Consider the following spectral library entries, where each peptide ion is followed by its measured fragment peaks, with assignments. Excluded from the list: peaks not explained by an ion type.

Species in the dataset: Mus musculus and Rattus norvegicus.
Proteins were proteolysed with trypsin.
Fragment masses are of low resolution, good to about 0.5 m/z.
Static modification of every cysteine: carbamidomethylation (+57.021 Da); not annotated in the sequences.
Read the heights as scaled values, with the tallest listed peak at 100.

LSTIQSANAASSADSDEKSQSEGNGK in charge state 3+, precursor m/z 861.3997
#1 m=1191.8 h=29 [y24²⁺]
#2 m=1084.7 h=100 [y22²⁺]
#3 m=1075.9 h=69 [y22-H2O²⁺ or y22-NH3²⁺]
#4 m=1020.5 h=59 [y21²⁺]
#5 m=977.4 h=32 [y20²⁺]
#6 m=941.5 h=31 [y19²⁺]
#7 m=813.5 h=4 [y16²⁺]
#8 m=691.0 h=5 [y13²⁺]
Reliability: confident, 99%

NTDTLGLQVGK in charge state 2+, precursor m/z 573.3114
#1 m=942.3 h=12 [b9]
#2 m=930.5 h=19 [y9]
#3 m=925.5 h=5 [b9-NH3]
#4 m=924.5 h=3 [b9-H2O]
#5 m=843.3 h=4 [b8]
#6 m=825.5 h=3 [b8-H2O]
#7 m=714.5 h=7 [y7]
#8 m=601.3 h=31 [y6]
#9 m=564.6 h=100 [precursor-H2O²⁺]
#10 m=544.5 h=4 [y5]
#11 m=527.2 h=9 [b5-H2O or y5-NH3]
#12 m=516.4 h=3 [y10²⁺]
#13 m=431.2 h=9 [y4]
#14 m=216.2 h=4 [b2]
#15 m=204.2 h=2 [y2]
Reliability: confident, 99%

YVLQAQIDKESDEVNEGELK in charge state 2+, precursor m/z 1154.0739
#1 m=1861.7 h=16 [b16]
#2 m=1803.6 h=14 [y16]
#3 m=1785.9 h=6 [y16-H2O]
#4 m=1732.7 h=14 [y15 or b15]
#5 m=1715.7 h=21 [b15-NH3 or y15-NH3]
#6 m=1619.7 h=10 [b14 iso1]
#7 m=1618.9 h=26 [b14]
#8 m=1605.6 h=11 [y14 iso1]
#9 m=1604.6 h=32 [y14]
#10 m=1587.7 h=6 [y14-NH3]
#11 m=1520.6 h=7 [b13 iso1]
#12 m=1519.7 h=13 [b13]
#13 m=1492.6 h=20 [y13 iso1]
#14 m=1491.7 h=56 [y13]
#15 m=1474.7 h=9 [y13-NH3]
#16 m=1391.6 h=45 [b12 iso1]
#17 m=1390.6 h=94 [b12]
#18 m=1377.5 h=42 [y12 iso1]
#19 m=1376.5 h=67 [y12]
#20 m=1372.6 h=7 [b12-H2O]
#21 m=1358.5 h=8 [y12-H2O]
#22 m=1275.7 h=6 [b11]
#23 m=1249.4 h=15 [y11 iso1]
#24 m=1248.5 h=29 [y11]
#25 m=1230.6 h=10 [y11-H2O]
#26 m=1189.5 h=8 [b10 iso1]
#27 m=1188.5 h=25 [b10]
#28 m=1170.6 h=14 [b10-H2O]
#29 m=1145.4 h=58 [precursor-H2O²⁺]
#30 m=1120.5 h=24 [y10 iso1]
#31 m=1119.4 h=46 [y10]
#32 m=1059.5 h=6 [b9]
#33 m=1033.4 h=8 [y9 iso1]
#34 m=1032.5 h=17 [y9]
#35 m=1023.3 h=44 [y18²⁺]
#36 m=932.4 h=8 [b8 iso1]
#37 m=931.5 h=31 [b8]
#38 m=918.4 h=30 [y8 iso1]
#39 m=917.5 h=100 [y8]
#40 m=903.5 h=10 [a8]
#41 m=902.6 h=8 [y16²⁺]
#42 m=899.3 h=21 [y8-H2O]
#43 m=816.2 h=15 [b7]
#44 m=799.4 h=10 [b7-NH3]
#45 m=788.4 h=26 [y7 or a7]
#46 m=703.4 h=5 [b6]
#47 m=690.4 h=6 [y6 iso1]
#48 m=689.3 h=30 [y6]
#49 m=686.4 h=9 [b6-NH3]
#50 m=671.4 h=7 [y6-H2O]
#51 m=575.3 h=13 [y5 or b5]
#52 m=504.1 h=5 [b4]
#53 m=446.3 h=12 [y4]
Reliability: confident, 99%